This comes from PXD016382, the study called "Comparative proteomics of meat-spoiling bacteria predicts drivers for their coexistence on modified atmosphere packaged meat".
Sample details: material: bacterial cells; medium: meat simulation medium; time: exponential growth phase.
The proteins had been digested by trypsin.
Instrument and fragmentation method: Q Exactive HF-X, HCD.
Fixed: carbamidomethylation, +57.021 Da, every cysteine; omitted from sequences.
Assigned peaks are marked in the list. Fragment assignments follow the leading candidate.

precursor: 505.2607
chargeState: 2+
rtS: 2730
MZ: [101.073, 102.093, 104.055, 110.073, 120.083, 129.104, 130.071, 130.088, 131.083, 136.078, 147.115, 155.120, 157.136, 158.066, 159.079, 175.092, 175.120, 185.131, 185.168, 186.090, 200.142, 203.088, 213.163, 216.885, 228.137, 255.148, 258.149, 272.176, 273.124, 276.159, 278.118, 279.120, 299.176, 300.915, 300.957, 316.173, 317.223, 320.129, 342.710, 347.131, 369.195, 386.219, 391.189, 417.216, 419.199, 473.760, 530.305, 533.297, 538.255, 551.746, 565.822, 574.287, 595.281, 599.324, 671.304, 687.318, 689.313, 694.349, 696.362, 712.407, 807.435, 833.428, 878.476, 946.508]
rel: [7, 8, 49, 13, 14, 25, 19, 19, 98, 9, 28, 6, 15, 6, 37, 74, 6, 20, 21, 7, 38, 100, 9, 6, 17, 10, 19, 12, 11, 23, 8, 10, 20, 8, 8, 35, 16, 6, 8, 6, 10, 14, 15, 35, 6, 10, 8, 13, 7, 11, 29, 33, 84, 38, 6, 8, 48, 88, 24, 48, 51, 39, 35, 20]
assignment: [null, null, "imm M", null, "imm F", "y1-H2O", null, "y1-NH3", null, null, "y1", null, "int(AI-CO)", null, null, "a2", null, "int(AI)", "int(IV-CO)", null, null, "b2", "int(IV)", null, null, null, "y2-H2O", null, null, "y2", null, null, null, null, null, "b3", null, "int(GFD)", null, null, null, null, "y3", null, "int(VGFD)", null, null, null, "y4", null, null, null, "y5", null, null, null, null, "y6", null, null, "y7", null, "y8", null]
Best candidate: MAIVGFDEK
Posterior probability: 99%
Elemental formula: C45H72N10O14S; Precursor mass error: +11.7 ppm; Intensity explained: 49%; Cleavages seen: 8 of 8; Neutral mass: 1008.507 Da
Likely also present: SANIALIHYTDGIK/3 at m/z 505.95, with 159.079 b2; 273.124 b3; 317.223 y3; 533.297 y5; 696.362 y6; 833.428 y7; 946.508 y8